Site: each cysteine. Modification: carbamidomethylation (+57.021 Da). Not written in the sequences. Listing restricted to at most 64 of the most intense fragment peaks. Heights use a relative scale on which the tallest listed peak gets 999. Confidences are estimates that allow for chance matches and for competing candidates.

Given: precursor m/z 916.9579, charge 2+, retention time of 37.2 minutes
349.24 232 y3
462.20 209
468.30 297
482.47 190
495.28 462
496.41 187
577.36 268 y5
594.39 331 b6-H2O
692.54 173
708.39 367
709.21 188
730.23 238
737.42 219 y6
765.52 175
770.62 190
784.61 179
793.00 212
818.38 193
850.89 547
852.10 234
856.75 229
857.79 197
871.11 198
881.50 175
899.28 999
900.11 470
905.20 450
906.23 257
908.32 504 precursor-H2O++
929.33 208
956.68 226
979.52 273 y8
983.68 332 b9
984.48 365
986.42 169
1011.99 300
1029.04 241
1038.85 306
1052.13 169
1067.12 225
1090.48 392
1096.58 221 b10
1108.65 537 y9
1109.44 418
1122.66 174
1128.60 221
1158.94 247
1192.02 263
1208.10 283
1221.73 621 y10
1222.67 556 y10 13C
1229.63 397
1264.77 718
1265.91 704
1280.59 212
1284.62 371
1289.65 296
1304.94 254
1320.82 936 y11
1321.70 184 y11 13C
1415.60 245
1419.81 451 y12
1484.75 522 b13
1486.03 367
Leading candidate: ENGLVVLEEICDISSR [very high, 99%]
Mods: only the fixed ones; Molecular formula: C76H129N21O29S; Theoretical neutral mass: 1831.8986 Da; Precursor error: +1.5 ppm; Backbone bonds with an ion: 9 of 15; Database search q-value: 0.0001; Protein: ATP phosphoribosyltransferase (hisG, A0AAC9QSL6); Neutral mass: 1831.901 Da; Order not shown by the fragments: E1-L4, D12-I13, S14-R16

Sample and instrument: The biological material was derived from Eubacterium limosum. The sample: strain: ATCC 8486; genome: CP019962.1; material: cells; treatment: gamma-butyrobetaine as growth substrate; dose: 50 mM; medium: defined anaerobic low salt medium. enzyme=trypsin. The instrument in this experiment was Orbitrap Fusion. Fragment masses are of low resolution, good to about 0.5 m/z.